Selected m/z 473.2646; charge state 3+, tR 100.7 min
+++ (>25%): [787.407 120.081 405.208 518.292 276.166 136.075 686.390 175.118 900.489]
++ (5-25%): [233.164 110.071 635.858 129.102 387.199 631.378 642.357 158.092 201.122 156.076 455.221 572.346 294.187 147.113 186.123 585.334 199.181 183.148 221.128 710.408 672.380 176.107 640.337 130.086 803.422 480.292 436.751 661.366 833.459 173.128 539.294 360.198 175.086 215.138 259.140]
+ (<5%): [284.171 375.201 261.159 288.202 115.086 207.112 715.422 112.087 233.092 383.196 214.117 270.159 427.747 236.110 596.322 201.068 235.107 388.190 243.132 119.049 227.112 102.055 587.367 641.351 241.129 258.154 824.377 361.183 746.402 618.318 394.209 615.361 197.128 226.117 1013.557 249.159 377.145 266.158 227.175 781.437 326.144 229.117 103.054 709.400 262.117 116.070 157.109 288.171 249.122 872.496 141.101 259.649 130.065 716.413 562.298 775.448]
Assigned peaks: 102.055: imm. E | 112.087: imm. R-NH3 | 120.081: imm. F | 157.109: y1-H2O+ | 158.092: y1-NH3+ | 175.118: y1+ | 199.181: internal-LI-CO | 201.122: internal-DL-CO | 215.138: internal-IE-CO | 221.128: a2+ | 227.175: internal-LI | 229.117: internal-DL | 243.132: internal-IE | 249.122: b2+ | 258.154: y2-H2O+ | 259.140: y2-NH3+ | 259.649: y4++ | 276.166: y2+ | 387.199: y3-H2O+ | 394.209: b7++ | 405.208: y3+ | 518.292: y4+ | 585.334: y10++ | 587.367: a5+ | 615.361: b5+ | 631.378: y5+ | 635.858: y11++ | 672.380: b6+ | 746.402: y6+ | 787.407: b7+ | 803.422: y7+ | 872.496: a8+ | 900.489: b8+ | 1013.557: y9+
Rank 1: FTRPLGDLIETR [99%]
Modified residues: none; Elemental formula: C63H104N18O19; Precursor mass error: -0.4 ppm; Intensity explained: 59%; Cleavages seen: 10 of 11; Protein: Trafficking protein particle complex III-specific subunit 85 (TRS85, P46944); Residues: 135-146; Organism: Saccharomyces cerevisiae; Measured neutral mass: 1416.772 Da; Residues the ladder does not order: P4-L5

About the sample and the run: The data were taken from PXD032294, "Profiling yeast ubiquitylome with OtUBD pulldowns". The specimen is from Saccharomyces cerevisiae. Sample conditions: material: whole cell lysate, affinity pulldown eluate; medium: YPD; time: mid-exponential phase. Enzymatic digestion was performed using trypsin. Instrument of acquisition: Q Exactive.